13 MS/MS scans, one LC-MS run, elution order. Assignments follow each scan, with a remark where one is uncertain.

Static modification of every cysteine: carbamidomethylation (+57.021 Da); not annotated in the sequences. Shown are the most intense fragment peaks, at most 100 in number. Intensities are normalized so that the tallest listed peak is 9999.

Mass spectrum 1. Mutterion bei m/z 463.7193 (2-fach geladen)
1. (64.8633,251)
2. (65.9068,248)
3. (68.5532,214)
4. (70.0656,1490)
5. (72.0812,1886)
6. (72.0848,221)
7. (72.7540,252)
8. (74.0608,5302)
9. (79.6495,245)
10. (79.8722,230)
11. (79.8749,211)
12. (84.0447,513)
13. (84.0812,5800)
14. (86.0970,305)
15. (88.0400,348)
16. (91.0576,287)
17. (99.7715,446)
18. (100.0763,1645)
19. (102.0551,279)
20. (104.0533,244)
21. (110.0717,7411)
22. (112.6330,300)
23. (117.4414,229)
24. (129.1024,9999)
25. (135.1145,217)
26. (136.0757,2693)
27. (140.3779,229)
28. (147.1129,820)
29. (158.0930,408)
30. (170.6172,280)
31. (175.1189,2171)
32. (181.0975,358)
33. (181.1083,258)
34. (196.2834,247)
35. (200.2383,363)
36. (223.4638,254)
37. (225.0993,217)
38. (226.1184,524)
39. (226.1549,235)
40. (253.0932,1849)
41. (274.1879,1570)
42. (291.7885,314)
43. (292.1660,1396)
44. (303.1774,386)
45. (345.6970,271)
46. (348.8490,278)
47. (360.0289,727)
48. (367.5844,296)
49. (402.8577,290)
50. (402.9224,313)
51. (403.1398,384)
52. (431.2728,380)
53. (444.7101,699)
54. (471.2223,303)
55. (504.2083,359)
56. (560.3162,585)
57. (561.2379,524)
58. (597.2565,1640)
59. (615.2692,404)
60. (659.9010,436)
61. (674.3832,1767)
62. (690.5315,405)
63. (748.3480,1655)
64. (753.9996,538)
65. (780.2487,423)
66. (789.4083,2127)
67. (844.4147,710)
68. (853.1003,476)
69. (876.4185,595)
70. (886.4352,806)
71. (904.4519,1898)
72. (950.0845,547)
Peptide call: unidentified

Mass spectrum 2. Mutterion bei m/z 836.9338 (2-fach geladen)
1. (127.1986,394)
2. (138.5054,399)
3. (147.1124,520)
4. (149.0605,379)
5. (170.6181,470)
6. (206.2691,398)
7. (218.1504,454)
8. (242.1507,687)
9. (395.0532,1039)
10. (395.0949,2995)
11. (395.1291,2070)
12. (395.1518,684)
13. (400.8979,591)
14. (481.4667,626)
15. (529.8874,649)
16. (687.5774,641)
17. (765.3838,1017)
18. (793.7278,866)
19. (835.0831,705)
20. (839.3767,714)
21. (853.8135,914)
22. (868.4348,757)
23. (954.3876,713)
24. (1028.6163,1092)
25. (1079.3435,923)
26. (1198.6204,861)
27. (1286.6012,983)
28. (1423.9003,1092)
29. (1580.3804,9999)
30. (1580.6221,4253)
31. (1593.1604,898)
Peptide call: IQSQNDRDKLQEAK
Conf.: very likely
Also possible: none
Formula: C68H117N23O26; Precursor mass error: -0.6 ppm
Peak annotations: {"b(10)": 1198.6204, "b(2)": 242.1507, "y(1)": 147.1124, "y(2)": 218.1504}

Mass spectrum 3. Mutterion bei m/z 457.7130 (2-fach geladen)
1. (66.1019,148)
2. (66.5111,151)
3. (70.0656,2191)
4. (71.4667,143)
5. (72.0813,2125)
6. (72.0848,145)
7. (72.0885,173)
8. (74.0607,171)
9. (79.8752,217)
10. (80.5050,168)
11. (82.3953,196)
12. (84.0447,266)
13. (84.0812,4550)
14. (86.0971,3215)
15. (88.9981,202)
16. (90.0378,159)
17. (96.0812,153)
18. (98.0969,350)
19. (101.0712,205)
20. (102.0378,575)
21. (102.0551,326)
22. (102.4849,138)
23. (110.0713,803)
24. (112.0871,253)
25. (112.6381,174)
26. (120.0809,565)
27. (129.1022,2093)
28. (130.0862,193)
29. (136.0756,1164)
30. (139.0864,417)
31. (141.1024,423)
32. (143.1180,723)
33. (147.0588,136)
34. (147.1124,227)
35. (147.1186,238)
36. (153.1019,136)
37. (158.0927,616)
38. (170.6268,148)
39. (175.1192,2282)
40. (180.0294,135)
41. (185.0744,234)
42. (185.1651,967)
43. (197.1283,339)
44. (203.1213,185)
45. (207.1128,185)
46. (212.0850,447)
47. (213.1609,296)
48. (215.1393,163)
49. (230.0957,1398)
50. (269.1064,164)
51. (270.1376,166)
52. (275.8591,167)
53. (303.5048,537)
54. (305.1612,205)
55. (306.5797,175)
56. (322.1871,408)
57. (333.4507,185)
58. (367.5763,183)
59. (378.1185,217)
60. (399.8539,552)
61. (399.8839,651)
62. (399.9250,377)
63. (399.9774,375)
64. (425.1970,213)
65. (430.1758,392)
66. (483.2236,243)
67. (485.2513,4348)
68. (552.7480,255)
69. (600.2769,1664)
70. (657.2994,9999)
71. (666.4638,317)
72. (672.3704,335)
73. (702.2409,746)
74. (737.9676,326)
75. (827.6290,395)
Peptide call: no confident match

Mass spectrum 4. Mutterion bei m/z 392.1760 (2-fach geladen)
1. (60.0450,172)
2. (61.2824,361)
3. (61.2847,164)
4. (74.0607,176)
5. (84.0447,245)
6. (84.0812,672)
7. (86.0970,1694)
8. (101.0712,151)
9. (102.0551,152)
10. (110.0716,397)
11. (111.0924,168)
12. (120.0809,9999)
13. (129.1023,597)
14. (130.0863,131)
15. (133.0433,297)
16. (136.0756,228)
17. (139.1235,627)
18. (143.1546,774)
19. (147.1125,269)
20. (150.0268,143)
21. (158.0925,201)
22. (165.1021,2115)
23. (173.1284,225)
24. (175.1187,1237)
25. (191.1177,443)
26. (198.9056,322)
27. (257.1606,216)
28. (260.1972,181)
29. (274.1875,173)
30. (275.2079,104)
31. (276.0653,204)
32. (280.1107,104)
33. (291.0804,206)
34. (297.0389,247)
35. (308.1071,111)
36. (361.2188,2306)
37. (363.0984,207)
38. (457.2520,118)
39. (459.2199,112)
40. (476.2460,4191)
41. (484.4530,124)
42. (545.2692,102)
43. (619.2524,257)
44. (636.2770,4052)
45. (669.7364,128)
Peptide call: no peptide assigned

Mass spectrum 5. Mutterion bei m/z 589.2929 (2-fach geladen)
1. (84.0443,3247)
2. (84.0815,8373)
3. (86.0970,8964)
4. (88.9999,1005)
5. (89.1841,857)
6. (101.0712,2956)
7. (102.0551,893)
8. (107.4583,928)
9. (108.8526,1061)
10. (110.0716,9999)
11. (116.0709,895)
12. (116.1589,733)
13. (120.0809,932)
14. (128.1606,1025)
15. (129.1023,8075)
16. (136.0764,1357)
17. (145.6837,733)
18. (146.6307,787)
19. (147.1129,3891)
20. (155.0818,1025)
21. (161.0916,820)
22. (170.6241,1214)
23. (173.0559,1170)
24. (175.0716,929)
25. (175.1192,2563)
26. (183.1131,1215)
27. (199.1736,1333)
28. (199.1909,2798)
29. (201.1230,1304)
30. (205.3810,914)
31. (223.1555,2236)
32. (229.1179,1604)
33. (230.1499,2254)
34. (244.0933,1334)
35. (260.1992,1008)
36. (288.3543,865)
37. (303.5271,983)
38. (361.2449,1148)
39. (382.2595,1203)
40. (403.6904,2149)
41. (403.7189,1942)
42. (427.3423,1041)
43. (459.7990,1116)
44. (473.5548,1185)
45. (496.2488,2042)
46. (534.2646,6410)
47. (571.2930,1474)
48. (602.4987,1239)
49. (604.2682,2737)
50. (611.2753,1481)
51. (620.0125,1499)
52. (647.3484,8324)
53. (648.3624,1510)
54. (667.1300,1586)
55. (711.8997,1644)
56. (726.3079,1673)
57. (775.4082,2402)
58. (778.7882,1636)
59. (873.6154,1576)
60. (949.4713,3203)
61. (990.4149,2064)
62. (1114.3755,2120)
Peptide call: LDSSQISANSR
Conf.: very likely
Also possible: none
Formula: C46H80N16O20; Precursor mass error: -1.9 ppm
Peak annotations: {"imm. L/I": 86.0970, "y(6)": 647.3484, "y(5)": 534.2646, "imm. Q-NH3": 84.0443, "y(9)": 949.4713, "imm. Q": 101.0712, "y(1)": 175.1192, "y(7)": 775.4082, "b(2)": 229.1179, "a(2)": 201.1230}

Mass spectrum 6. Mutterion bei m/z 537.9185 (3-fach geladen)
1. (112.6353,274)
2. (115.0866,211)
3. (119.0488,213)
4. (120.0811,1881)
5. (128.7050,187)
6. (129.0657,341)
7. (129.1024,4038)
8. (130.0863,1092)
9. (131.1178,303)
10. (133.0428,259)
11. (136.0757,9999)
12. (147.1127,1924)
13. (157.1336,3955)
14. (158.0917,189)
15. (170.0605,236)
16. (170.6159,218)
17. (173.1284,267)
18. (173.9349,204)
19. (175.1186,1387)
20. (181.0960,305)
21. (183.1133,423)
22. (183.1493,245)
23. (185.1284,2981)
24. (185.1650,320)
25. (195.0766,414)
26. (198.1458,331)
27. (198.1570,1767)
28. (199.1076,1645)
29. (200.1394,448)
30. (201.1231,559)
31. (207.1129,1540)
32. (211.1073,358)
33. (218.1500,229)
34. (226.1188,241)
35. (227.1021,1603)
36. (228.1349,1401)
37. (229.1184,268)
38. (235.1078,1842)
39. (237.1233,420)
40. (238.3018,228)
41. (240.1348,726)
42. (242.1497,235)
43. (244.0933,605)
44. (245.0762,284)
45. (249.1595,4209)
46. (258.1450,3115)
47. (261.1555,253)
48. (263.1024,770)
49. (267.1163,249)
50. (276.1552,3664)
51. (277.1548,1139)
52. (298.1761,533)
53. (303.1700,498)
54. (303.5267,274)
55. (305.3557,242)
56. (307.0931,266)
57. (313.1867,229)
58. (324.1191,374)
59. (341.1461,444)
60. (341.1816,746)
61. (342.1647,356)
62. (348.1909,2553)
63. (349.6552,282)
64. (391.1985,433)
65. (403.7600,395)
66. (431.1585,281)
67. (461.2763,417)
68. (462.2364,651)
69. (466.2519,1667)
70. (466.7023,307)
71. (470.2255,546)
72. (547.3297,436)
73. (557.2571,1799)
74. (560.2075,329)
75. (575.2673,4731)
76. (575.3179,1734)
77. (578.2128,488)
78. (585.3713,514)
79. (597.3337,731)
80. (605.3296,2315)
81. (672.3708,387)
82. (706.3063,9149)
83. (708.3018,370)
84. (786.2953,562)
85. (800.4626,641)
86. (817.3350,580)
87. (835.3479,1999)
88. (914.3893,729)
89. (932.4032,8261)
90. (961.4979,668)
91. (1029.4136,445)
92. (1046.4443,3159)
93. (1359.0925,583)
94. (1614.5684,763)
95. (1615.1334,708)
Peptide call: no confident match

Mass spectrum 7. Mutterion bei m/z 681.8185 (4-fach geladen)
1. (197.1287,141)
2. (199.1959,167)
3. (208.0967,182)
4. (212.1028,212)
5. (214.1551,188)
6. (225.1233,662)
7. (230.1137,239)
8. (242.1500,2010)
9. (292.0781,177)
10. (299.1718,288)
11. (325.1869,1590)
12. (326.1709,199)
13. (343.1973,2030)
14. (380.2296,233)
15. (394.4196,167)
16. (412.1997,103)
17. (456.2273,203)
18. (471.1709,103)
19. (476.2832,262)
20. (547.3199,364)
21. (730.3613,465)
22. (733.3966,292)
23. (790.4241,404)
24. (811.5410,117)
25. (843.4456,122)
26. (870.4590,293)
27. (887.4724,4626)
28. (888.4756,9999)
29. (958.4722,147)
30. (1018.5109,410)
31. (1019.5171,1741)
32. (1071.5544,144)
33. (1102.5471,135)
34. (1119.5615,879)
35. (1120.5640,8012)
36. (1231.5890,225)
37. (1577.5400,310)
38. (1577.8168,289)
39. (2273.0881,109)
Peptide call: LHSKSIHHM[Oxidation]VCM[Oxidation]CLDIPDEEIK
Conf.: toss-up
Also possible: none
Peak annotations: {"b(6)-NH3++": 325.1869, "y(6)": 730.3613, "y(10)": 1231.5890, "y(8)": 958.4722, "y(9)": 1071.5544, "y(7)": 843.4456}
Probable second peptide in the scan: IQTMPGWASTLR (2+), giving b(2) 242.1500, b(3) 343.1973, y(4) 476.2832, y(5) 547.3199, y(6) 733.3966, y(7) 790.4241, y(8) 887.4724, y(9) 1018.5109, y(10) 1119.5615

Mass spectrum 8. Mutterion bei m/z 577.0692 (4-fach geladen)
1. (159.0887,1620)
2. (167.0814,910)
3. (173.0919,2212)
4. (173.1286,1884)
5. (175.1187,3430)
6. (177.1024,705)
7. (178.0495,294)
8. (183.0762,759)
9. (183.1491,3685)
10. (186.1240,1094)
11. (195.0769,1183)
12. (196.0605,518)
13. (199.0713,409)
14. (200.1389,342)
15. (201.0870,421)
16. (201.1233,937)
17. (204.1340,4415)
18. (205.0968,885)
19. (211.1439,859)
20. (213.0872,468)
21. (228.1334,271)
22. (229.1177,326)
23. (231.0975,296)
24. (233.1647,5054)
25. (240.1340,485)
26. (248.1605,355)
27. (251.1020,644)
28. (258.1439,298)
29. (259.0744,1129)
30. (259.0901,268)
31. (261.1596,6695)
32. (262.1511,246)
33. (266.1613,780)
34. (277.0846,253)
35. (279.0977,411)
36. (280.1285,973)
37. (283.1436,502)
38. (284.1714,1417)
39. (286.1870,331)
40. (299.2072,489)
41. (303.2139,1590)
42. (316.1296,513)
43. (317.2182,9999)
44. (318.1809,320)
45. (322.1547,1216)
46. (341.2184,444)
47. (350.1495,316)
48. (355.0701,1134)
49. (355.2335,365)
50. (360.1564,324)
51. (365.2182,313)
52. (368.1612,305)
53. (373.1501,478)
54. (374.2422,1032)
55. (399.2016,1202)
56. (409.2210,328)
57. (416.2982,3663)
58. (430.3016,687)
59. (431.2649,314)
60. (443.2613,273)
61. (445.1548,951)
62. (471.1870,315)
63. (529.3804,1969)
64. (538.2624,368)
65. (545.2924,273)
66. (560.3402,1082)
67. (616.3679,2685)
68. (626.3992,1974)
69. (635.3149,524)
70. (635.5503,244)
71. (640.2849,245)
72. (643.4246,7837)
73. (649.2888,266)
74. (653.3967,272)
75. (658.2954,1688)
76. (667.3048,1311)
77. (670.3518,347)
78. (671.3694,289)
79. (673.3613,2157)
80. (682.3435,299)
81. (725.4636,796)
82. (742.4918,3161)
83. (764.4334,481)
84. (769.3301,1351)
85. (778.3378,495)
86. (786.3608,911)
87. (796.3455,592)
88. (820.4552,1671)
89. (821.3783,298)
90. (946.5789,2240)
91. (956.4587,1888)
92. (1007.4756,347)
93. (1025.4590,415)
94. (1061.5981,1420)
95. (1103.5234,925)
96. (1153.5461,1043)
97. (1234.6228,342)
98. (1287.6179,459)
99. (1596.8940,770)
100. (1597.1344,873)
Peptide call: no confident match

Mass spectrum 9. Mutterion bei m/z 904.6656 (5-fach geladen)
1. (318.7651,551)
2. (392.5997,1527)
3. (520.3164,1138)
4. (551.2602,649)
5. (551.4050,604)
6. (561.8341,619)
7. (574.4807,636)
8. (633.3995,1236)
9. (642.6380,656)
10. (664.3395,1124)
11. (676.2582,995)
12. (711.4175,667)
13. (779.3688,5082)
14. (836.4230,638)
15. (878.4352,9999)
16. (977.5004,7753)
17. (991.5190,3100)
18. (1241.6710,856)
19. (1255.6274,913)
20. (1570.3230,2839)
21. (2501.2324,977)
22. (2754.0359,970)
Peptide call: no confident match

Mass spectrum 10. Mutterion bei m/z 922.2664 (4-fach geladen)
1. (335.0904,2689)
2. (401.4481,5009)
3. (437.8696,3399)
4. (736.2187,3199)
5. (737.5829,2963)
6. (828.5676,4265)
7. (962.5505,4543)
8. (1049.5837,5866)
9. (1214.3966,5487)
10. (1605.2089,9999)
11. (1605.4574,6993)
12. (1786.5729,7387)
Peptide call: unknown

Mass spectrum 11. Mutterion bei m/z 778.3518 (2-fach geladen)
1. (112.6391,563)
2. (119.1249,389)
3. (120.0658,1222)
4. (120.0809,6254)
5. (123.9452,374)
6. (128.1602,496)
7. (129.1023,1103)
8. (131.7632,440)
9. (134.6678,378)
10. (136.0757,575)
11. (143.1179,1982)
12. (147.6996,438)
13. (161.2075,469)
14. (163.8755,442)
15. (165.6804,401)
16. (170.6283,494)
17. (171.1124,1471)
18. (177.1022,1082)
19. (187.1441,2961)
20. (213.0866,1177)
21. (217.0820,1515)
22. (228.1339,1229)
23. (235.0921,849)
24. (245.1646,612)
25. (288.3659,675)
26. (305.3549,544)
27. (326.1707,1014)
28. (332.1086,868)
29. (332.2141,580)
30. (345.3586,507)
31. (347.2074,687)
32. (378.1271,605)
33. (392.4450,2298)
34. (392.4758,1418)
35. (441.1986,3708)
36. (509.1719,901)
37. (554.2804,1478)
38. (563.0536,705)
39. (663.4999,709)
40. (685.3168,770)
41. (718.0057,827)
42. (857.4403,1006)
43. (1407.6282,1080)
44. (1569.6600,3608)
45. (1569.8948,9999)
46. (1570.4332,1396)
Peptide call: GLGFPDLDIMFDDT
Conf.: likely
Also possible: none
Peak annotations: {"imm. F": 120.0809, "int. PDLD": 441.1986, "a(2)": 143.1179, "y(2)-H2O": 217.0820, "int. PDLDI": 554.2804, "b(2)": 171.1124, "b(3)": 228.1339, "y(1)": 120.0658, "int. PDL": 326.1707, "int. MFDD": 509.1719, "y(3)-H2O": 332.1086, "y(2)": 235.0921, "int. FDD": 378.1271}

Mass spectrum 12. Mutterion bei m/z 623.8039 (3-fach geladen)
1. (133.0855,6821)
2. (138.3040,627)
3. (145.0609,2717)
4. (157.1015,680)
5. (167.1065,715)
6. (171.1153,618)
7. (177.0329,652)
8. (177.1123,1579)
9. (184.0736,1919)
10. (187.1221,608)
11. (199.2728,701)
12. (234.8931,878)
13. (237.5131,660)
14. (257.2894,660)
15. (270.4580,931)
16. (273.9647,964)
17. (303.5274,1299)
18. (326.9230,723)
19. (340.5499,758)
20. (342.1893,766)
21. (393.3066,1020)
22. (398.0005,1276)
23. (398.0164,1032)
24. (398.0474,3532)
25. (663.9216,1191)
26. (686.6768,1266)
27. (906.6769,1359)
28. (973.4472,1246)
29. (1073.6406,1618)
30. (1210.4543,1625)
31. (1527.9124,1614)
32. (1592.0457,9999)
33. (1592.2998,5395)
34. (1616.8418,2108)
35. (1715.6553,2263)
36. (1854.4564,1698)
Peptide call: no confident match

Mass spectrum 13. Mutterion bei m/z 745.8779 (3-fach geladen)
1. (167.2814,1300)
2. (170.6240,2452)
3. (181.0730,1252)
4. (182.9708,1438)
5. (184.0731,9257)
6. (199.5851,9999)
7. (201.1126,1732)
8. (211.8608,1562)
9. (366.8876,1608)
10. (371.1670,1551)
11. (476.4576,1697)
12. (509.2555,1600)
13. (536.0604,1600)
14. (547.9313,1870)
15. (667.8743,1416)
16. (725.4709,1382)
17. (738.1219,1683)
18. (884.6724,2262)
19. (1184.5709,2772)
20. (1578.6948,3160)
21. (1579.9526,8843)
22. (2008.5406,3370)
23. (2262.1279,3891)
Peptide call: unidentified

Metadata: Taxon: Schistosoma mansoni. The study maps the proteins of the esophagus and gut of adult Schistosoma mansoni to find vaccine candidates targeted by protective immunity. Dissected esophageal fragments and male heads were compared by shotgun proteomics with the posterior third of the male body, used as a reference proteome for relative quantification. Adult worms perfused from mice at 45 days, fixed in RNAlater, microdissected; sonicated, RapiGest denaturation, reduction/alkylation, trypsin digestion; nano-LC-MS/MS DDA on Q Exactive HF, Orbitrap Fusion (CID/HCD) or Q Exactive (geLC). Experimental condition: material: esophageal fragment; time: adult, 45 days after mouse infection. Digestion enzyme: trypsin.